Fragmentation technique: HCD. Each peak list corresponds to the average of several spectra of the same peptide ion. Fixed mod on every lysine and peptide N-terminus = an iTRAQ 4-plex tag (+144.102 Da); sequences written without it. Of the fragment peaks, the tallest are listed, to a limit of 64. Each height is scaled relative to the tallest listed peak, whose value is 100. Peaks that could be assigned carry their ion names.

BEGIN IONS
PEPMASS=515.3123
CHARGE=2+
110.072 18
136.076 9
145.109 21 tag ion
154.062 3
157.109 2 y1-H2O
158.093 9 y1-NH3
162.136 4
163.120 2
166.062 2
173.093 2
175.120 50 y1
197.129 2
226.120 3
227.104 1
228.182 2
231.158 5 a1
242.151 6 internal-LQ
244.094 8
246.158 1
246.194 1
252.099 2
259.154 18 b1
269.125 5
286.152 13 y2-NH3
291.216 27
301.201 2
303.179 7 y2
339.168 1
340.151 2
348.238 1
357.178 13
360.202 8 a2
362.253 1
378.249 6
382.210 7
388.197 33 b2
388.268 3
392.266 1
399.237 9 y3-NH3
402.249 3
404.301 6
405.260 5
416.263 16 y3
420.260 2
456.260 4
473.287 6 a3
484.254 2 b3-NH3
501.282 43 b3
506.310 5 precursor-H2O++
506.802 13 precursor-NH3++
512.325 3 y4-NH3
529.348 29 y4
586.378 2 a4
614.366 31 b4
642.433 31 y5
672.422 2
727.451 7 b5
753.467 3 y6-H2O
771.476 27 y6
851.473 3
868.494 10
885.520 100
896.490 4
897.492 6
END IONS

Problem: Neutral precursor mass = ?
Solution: First m/z − 1.00728, then × 2: 1028.610 Da.

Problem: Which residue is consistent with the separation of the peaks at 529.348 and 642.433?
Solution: Here the gap is 113.085, a match for leucine or isoleucine (L/I) with its residue mass of 113.084.

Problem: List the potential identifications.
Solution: NEIILQR
Conf.: secure

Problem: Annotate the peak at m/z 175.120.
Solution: mz=175.120; ion=y1; description=the last residue (R), charge 1+

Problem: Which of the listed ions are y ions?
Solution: y1, y2, y3, y4, y5 and y6.

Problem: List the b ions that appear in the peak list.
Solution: b1, b2, b3, b4 and b5.